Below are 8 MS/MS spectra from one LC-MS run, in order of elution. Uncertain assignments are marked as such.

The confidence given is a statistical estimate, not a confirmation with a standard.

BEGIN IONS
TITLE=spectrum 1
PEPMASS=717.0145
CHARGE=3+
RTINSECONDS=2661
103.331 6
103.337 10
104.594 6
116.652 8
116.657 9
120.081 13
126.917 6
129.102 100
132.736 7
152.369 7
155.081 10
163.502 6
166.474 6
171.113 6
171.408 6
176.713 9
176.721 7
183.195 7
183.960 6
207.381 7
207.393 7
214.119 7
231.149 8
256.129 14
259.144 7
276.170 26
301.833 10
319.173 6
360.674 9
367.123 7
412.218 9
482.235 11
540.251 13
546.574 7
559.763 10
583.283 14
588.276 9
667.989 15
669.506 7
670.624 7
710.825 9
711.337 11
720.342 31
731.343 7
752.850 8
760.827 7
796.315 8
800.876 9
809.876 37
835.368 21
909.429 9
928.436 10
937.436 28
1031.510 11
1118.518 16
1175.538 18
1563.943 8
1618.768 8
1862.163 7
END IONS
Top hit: no confident match

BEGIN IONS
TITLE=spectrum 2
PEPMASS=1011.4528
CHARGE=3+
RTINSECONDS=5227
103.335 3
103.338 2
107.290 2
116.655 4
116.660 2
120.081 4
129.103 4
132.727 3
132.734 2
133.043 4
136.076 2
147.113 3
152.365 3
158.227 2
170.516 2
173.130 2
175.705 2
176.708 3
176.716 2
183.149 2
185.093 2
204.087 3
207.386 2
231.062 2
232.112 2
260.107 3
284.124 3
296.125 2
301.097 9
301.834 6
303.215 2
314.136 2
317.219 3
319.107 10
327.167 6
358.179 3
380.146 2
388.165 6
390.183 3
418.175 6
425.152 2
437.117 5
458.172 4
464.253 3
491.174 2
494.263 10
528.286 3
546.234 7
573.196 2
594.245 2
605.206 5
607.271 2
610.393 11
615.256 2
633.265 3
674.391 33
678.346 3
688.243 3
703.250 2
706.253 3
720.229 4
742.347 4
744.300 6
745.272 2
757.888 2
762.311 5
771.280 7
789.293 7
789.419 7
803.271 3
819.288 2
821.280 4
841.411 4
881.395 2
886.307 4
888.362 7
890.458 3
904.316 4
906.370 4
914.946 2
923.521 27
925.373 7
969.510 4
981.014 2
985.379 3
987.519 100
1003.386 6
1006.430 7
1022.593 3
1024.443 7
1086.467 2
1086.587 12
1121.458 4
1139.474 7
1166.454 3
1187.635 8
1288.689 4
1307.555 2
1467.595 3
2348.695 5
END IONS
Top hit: GTC(cam)VQTEYVDPAC(cam)EMTTVPTDPLM(ox)AVK with an M+3 precursor [70%] or GTC(cam)VQ(deam)TEYVDPAC(cam)EMTTVPTDPLM(ox)AVK with an M+2 precursor [20%]
Either deamidation, or the instrument picked a heavier isotope.
Source protein: Uncharacterized protein (AWC38_SpisGene21282, A0A2B4RA77); Taxon: Stylophora pistillata
Fragment assignments under the best match:
y1+	147.11
y3+	317.22
y4+	464.25
y6+	674.39
y7+	789.42
y8+	890.46
y9+	987.52
y9++	494.26
y10+	1086.59
y11+	1187.64
y12+	1288.69
b3+	319.11
b4+	418.18
b5+	546.23
y1-H2O+	129.10
y6-CH4SO+	610.39
y9-CH4SO+	923.52
y9-H2O+	969.51
y10-CH4SO+	1022.59
b3-H2O+	301.10
a4+	390.18
internal C(cam)V-CO	232.11
internal C(cam)V	260.11
internal DPA	284.12
internal PTD-H2O	296.13
internal PTD	314.14
internal PLM(ox)	358.18
internal C(cam)VQ	388.17
internal PAC(cam)E	458.17
internal PLM(ox)AV	528.29
immonium C(cam)	133.04
immonium Y	136.08

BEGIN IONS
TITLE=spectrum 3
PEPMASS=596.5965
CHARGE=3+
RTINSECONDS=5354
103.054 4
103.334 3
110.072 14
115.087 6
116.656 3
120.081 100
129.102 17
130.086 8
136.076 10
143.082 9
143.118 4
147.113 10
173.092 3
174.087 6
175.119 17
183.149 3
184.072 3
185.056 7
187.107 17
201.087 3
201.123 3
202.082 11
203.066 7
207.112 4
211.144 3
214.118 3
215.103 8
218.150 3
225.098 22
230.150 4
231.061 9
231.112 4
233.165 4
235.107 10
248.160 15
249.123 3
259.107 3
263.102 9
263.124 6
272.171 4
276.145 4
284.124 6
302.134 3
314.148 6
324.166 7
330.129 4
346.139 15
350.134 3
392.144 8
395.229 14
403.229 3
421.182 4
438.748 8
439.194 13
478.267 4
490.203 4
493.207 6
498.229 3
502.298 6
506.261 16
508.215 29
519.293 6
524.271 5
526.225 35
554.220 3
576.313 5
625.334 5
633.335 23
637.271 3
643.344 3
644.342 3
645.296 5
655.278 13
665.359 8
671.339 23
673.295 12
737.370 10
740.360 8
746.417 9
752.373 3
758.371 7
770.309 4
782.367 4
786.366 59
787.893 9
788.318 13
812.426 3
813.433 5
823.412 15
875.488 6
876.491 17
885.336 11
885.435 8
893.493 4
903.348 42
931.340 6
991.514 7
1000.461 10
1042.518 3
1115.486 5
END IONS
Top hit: HSVDSFDDVDFT(fo)FTK [90%]
Explained intensity: 64%
Fragment assignments:
y1+	147.11
y2+	248.16
y3+	395.23
y4+	524.27
y5+	671.34
y6+	786.37
y7+	885.44
y8+	1000.46
y9+	1115.49
b2+	225.10
b3+	324.17
b4+	439.19
b5+	526.23
b6+	673.30
b7+	788.32
b8+	903.35
y1-H2O+	129.10
y1-NH3+	130.09
y2-H2O+	230.15
y4-H2O+	506.26
b4-H2O+	421.18
b5-H2O+	508.22
b6-H2O+	655.28
b7-H2O+	770.31
b8-H2O+	885.34
a5+	498.23
a6+	645.30
internal DS-H2O	185.06
internal SV	187.11
internal DS	203.07
internal SF-CO	207.11
internal VD	215.10
internal DD	231.06
internal FT-H2O	231.11
internal SF	235.11
internal FT	249.12
internal FD	263.10
internal SVD-H2O	284.12
internal SVD	302.13
internal DDV	330.13
internal DSF	350.13
internal DFT(fo)	392.14
immonium H	110.07
immonium F	120.08

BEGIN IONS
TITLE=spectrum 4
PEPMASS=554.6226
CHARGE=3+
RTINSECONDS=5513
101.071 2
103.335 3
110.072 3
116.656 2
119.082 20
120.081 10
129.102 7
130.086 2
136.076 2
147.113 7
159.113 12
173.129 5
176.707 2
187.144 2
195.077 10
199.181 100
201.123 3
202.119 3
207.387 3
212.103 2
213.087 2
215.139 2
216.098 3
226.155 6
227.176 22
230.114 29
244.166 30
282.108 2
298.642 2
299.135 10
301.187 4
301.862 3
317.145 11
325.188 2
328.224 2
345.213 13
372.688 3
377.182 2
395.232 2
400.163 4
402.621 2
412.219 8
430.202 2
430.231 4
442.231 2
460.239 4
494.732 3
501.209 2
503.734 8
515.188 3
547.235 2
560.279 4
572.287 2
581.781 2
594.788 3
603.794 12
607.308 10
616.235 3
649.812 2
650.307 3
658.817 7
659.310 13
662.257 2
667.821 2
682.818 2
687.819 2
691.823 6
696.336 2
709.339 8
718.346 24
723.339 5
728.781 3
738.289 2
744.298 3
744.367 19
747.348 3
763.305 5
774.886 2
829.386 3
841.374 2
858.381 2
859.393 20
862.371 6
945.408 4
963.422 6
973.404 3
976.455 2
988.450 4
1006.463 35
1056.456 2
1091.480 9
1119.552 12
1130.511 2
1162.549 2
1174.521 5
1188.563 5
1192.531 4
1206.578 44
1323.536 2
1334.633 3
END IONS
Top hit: LITQSLFDHFDTPK [75%]
Fragment assignments:
y1+	147.11
y2+	244.17
y3+	345.21
y4+	460.24
y5+	607.31
y6+	744.37
y6++	372.69
y7+	859.39
y7++	430.20
y8+	1006.46
y8++	503.73
y9+	1119.55
y9++	560.28
y10+	1206.58
y10++	603.79
y11+	1334.63
y11++	667.82
y12++	718.35
y13++	774.89
b2+	227.18
b3+	328.22
y1-H2O+	129.10
y1-NH3+	130.09
y2-H2O+	226.16
y4-H2O+	442.23
y8-H2O+	988.45
y8-H2O++	494.73
y10-H2O+	1188.56
y10-H2O++	594.79
y11-H2O++	658.82
y11-NH3++	659.31
y12-H2O++	709.34
a2+	199.18
internal SL-CO	173.13
internal IT-CO	187.14
internal SL	201.12
internal TQ-CO	202.12
internal TQ-H2O	212.10
internal IT	215.14
internal QS	216.10
internal TQ	230.11
internal TQS-H2O	299.14
internal TQS	317.15
internal FDH	400.16
internal ITQS	430.23
internal HFDT	501.21
internal DHFD	515.19
immonium Q	101.07
immonium H	110.07
immonium F	120.08

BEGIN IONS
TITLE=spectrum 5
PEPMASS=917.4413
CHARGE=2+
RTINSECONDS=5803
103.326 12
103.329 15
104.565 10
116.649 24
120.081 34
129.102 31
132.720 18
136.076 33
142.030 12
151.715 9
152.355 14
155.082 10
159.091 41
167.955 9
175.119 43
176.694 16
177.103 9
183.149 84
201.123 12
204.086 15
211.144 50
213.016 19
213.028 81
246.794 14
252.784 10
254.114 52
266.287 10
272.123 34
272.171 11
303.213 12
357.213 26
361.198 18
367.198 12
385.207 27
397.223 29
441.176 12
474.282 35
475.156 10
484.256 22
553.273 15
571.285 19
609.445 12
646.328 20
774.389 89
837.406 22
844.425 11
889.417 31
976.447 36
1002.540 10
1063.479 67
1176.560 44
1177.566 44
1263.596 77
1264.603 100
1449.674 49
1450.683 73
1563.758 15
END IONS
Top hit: SSPIWSLSSN(deam)QGDIWR [98%]
Explained intensity: 69%; Source protein: MAM and LDL-receptor class A domain-containing protein 1 (MALRD1, A0A2B4S394); Taxon: Stylophora pistillata
Fragment assignments:
y1+	175.12
y2+	361.20
y3+	474.28
y5+	646.33
y6+	774.39
y7+	889.42
y8+	976.45
y9+	1063.48
y10+	1176.56
y11+	1263.60
y12+	1449.67
b3+	272.12
b4+	385.21
b5+	571.29
b3-H2O+	254.11
b4-H2O+	367.20
b5-H2O+	553.27
a4+	357.21
internal PI-CO	183.15
internal SL	201.12
internal PI	211.14
internal PIW	397.22
internal SPIW	484.26
immonium W	159.09
y10+ isotope	1177.57
y11+ isotope	1264.60
y12+ isotope	1450.68

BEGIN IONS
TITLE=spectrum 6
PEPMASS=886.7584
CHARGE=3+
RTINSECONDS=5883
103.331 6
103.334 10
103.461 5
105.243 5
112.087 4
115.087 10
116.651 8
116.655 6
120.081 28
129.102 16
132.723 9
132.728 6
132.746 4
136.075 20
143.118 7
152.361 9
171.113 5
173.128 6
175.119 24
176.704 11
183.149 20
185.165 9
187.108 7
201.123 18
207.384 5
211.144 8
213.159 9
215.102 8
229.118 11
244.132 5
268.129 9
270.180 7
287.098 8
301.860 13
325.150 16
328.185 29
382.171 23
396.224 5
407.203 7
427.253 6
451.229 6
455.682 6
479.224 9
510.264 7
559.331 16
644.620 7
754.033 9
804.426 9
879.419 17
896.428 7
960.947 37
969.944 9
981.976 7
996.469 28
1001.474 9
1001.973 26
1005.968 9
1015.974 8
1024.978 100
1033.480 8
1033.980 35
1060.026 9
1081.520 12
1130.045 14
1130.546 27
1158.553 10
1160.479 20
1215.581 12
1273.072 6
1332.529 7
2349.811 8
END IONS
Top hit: LN(deam)GGGPLGAYNENYMAFTLDEVRR [90%]
Explained intensity: 54%; Source protein: Uncharacterized protein (AWC38_SpisGene13927, A0A2B4RVF2); Taxon: Stylophora pistillata
Fragment assignments:
y1+	175.12
y4+	559.33
y14++	879.42
y15++	960.95
y16++	996.47
y17++	1024.98
y18++	1081.52
y19++	1130.05
y20++	1158.55
y22++	1215.58
b2+	229.12
y17-H2O++	1015.97
b3-H2O+	268.13
b4-H2O+	325.15
b5-H2O+	382.17
b6-H2O+	479.22
a2+	201.12
internal LG-CO	143.12
internal LG	171.11
internal PL-CO	183.15
internal PL	211.14
internal N(deam)GGG	287.10
immonium R-NH3	112.09
immonium F	120.08
immonium Y	136.08
y19++ isotope	1130.55

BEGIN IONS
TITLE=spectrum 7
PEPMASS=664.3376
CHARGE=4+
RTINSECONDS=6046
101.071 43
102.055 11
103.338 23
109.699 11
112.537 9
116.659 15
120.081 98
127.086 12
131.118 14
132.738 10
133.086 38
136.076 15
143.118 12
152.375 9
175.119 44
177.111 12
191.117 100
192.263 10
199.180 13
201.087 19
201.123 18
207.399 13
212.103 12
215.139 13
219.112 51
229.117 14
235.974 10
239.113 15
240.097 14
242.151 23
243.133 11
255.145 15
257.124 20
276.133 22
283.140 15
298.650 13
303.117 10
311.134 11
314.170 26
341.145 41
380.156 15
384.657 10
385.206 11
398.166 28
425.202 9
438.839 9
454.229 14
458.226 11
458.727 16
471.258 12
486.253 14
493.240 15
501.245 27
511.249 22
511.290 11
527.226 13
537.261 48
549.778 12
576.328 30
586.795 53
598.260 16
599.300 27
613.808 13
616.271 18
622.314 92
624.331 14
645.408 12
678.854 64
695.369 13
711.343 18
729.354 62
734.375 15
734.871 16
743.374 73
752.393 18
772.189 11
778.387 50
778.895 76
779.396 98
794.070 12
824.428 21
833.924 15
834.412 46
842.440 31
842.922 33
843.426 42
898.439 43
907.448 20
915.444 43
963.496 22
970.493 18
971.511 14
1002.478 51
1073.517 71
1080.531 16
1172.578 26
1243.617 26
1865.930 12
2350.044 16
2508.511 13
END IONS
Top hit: AFGPGADILQQAELAVASHSDC(cam)VK(me)R [75%] or AFGPGADILQQAELAVASHSD(me)C(cam)VKR [10%]
The fragments leave the site open.
Source protein: Transmembrane protease serine 9 (TMPRSS9, A0A2B4SA38); Taxon: Stylophora pistillata
Fragment assignments under the best match:
y1+	175.12
y4+	576.33
y6+	778.39
y7+	915.44
y7++	458.23
y8+	1002.48
y9+	1073.52
y9++	537.26
y10+	1172.58
y10++	586.80
y11+	1243.62
y11++	622.31
y12++	678.85
y13++	743.37
y14++	778.90
y15++	842.92
y17++	963.50
b2+	219.11
b3+	276.13
b6+	501.25
b7+	616.27
b8+	729.35
b9+	842.44
b10+	970.49
y13-H2O++	734.38
y15-H2O++	833.92
y15-NH3++	834.41
y16-NH3++	898.44
b7-H2O+	598.26
b8-H2O+	711.34
b9-H2O+	824.43
a2+	191.12
internal AE	201.09
internal DI-CO	201.12
internal GPG	212.10
internal EL-CO	215.14
internal DI	229.12
internal LQ	242.15
internal EL	243.13
internal QQ	257.12
internal GPGA	283.14
internal AEL	314.17
internal PGAD	341.15
internal AELA	385.21
internal PGADI	454.23
immonium Q	101.07
immonium E	102.06
immonium F	120.08
y13-H2O++ isotope	734.87
y14++ isotope	779.40
y15++ isotope	843.43

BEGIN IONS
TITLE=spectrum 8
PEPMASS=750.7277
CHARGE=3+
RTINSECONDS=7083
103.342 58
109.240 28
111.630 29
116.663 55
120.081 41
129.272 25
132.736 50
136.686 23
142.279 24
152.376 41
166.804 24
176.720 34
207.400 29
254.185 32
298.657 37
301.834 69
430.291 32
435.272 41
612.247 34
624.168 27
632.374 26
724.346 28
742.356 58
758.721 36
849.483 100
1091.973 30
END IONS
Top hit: QPSC(cam)VGLPLDFSVDSVLFLR with an M+1 precursor [60%]
Fragment assignments:
y3+	435.27
y7+	849.48
b7+	742.36
b6-NH3+	612.25
b7-H2O+	724.35
immonium F	120.08

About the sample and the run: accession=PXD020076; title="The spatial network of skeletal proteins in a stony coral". The sample was prepared from Stylophora pistillata. Sample conditions: material: skeleton (cleaned skeletal powder); treatment: BS3 cross-linking; extract: EDTA-soluble skeletal organic matrix. Digestion of the proteins employed trypsin. Acquisition was done on Q Exactive HF.